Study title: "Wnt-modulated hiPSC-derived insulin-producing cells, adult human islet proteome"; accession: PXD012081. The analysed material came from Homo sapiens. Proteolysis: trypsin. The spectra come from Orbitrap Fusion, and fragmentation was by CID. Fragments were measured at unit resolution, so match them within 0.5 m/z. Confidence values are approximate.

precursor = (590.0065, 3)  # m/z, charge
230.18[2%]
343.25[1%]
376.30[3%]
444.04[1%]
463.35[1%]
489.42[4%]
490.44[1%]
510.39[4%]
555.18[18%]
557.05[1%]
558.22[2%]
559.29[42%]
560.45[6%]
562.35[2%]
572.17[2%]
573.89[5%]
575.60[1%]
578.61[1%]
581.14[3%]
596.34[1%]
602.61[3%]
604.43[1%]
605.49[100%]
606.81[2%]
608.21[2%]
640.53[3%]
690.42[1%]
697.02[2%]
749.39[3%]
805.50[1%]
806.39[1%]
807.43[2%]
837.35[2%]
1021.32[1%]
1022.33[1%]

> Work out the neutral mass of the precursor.
1766.998 Da = 3 × (m/z − 1.00728).

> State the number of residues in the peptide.
The peptide has 11 residues.

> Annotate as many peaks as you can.
605.49 y8++; 559.29 b3; 560.45 b3 M+1; 489.42 y2; 510.39 b7++; 640.53 b9++; 602.61 y3; 376.30 y1; 749.39 y4; 697.02 b10++; 490.44 y2 M+1

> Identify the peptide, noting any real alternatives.
[TMT6plex]-DVDPPEHFILK[TMT6plex] 0.99

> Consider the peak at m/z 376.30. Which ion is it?
The peak at m/z 376.30 is assigned to y1, which represents the last residue (K), charge 1+.

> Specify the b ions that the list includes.
b3, b7, b9 and b10.

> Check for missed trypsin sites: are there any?
No.

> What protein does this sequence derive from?
Arginase-2, mitochondrial (ARG2, P78540), residues 200 to 210.